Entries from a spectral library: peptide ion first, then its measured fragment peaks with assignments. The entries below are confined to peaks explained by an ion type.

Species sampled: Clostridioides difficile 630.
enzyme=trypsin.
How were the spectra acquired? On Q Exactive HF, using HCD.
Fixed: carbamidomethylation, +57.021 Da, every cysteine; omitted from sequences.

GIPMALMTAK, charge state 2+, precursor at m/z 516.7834
129.102 35 [y1-H2O] | 130.086 15 [y1-NH3] | 143.118 68 [a2] | 147.113 28 [y1] | 153.102 61 [b2-H2O] | 171.113 6 [b2] |
201.106 58 [int. PM-CO] | 201.124 8 [y2-NH3] | 218.150 11 [y2] | 229.101 37 [int. PM] | 316.170 5 [int. MAL] | 319.198 23 [y3] |
399.210 4 [b4] | 413.222 13 [int. IPMA] | 431.731 67 [y8²⁺] | 450.238 16 [y4] | 544.263 5 [int. PMALM] | 563.322 17 [y5] |
634.360 100 [y6] | 765.400 77 [y7] | 862.455 31 [y8]
Chance of being right: 0.99

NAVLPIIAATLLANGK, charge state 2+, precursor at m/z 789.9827
158.094 16 [a2] | 183.150 11 [int. LP-CO] | 186.088 31 [b2] | 211.144 13 [int. LP] | 257.161 11 [a3] | 267.146 4 [b3-H2O] |
268.130 10 [b3-NH3] | 285.156 100 [b3] | 301.154 2 [y3-NH3] | 324.229 8 [int. LPI] | 395.268 5 [int. PIIA] | 398.241 2 [b4] |
466.304 4 [int. PIIAA] | 502.298 4 [y5] | 567.354 8 [int. PIIAAT] | 615.383 2 [y6] | 716.427 3 [y7] | 787.465 3 [y8] |
858.504 14 [y9] | 971.589 12 [y10] | 1164.708 4 [y12-NH3] | 1181.724 49 [y12] | 1294.811 8 [y13]
Chance of being right: 0.99